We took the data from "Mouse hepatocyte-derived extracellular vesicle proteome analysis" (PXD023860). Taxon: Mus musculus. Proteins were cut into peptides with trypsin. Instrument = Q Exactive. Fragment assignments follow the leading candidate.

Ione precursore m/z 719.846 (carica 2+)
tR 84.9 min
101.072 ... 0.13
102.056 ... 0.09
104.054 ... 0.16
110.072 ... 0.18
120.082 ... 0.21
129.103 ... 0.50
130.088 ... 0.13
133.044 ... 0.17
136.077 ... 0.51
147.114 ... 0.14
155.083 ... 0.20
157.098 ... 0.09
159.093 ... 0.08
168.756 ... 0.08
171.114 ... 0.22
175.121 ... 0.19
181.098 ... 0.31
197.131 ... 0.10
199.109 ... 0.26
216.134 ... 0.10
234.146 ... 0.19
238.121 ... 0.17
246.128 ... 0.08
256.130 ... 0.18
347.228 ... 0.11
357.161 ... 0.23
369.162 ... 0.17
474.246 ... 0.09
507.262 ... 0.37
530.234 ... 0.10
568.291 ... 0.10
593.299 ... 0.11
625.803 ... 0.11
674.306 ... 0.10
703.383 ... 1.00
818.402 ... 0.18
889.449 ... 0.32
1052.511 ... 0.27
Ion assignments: 147.114 = y1 | 234.146 = y2 | 347.228 = y3 | 507.262 = y4 | 703.383 = y6 | 818.402 = y7 | 889.449 = y8 | 1052.511 = y9 | 625.803 = y11²⁺ | 129.103 = y1-H2O | 130.088 = y1-NH3 | 216.134 = y2-H2O | 369.162 = b4-H2O | 155.083 = int GP | 171.114 = int PT-CO | 181.098 = int PT-H2O | 199.109 = int PT | 238.121 = int GPT-H2O | 256.130 = int GPT | 357.161 = int PVC(cam) | 104.054 = immonium M | 133.044 = immonium C(cam) | 136.077 = immonium Y
Best hit: MGPTYADPVC(cam)LSK
Estimated probability: 99%
Alternative assignments: nothing close
Formula: C62H99N15O20S2
Bonds covered: 9 of 12
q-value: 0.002
Protein match: Ceruloplasmin (Cp, Q61147)
Location: 520-532
Organism: Mus musculus
Stretches of unproven order: M1-G2, P3-T4, P8-V9